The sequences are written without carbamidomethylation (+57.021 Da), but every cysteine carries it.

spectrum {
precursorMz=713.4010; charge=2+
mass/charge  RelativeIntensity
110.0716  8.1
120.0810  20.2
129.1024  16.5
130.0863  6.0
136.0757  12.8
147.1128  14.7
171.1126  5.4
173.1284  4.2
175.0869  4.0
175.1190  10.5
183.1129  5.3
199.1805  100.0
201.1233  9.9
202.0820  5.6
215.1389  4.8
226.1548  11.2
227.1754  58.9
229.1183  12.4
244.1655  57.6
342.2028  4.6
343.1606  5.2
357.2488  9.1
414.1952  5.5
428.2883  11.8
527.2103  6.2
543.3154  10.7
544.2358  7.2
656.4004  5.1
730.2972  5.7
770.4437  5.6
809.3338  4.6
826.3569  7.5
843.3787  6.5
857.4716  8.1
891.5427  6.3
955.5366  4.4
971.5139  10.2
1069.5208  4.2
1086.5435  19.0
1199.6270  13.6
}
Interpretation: ILLDNSNIDALPK - secure, 99%
Modified residues: none | Elemental formula: C63H108N16O21 | Calculated mass: 1424.7875 Da | Bond coverage: 11 of 12 | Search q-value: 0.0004 | Protein match: RNA helicase (SFRICE_031634, A0A2H1WIX0) | Species: Spodoptera frugiperda | Measured neutral mass: 1424.787 Da | Residues the ladder does not order: none
Ions assigned:
- y1, 147.1128
- y2, 244.1655
- y3, 357.2488
- y4, 428.2883
- y5, 543.3154
- y6, 656.4004
- y7, 770.4437
- y8, 857.4716
- y9, 971.5139
- y10, 1086.5435
- y11, 1199.6270
- b2, 227.1754
- y1-H2O, 129.1024
- y1-NH3, 130.0863
- y2-H2O, 226.1548
- y10-NH3, 1069.5208
- a2, 199.1805
- internal LD-CO, 201.1233
- internal NS, 202.0820
- internal LD, 229.1183
- internal LLD, 342.2028
- internal LDN, 343.1606
- internal NIDA, 414.1952

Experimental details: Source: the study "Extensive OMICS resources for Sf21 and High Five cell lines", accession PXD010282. The study covers Spodoptera frugiperda and Trichoplusia ni. Experimental condition: strain: Sf21; material: cells; extract: tryptic peptides, high pH reversed-phase prefractionated; method: MaxQuant Andromeda peak list, HCD FTMS. Proteins were cut into peptides with trypsin. Note that fragments of known charge are reported as if singly charged.